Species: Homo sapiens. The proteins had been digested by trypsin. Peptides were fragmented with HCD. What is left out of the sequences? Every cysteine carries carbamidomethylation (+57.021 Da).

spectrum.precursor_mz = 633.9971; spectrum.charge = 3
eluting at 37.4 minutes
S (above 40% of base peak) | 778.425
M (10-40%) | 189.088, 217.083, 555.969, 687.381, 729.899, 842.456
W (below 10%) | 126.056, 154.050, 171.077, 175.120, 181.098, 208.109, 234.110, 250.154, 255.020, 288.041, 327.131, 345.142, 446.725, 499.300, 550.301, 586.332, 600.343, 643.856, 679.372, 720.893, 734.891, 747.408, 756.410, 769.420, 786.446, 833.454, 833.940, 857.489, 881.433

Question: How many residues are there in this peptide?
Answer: It contains 18 residues.

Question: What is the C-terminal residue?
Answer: Arginine, R.

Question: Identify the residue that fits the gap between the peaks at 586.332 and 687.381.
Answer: The match is threonine (T): gap 101.049, residue mass 101.048.

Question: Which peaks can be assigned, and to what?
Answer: 778.43: y15++; 217.08: b2; 189.09: a2; 842.46: y16++; 729.90: y14++; 687.38: y7; 643.86: y12++; 679.37: y13++; 499.30: y5; 769.42: y8-NH3; 833.94: y16-NH3++; 857.49: y9; 586.33: y6; 345.14: b3; 250.15: y5++; 175.12: y1; 833.45: y16-H2O++; 786.45: y8; 600.34: y11++; 327.13: b3-H2O; 720.89: y14-H2O++

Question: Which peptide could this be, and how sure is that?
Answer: SEQPTASWRAVTSPAVGR
Assignment confidence: 99%
Close rivals: none close

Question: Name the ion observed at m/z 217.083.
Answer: m/z 217.083 is due to b2, that is, the first 2 residues (SE), charge 1+.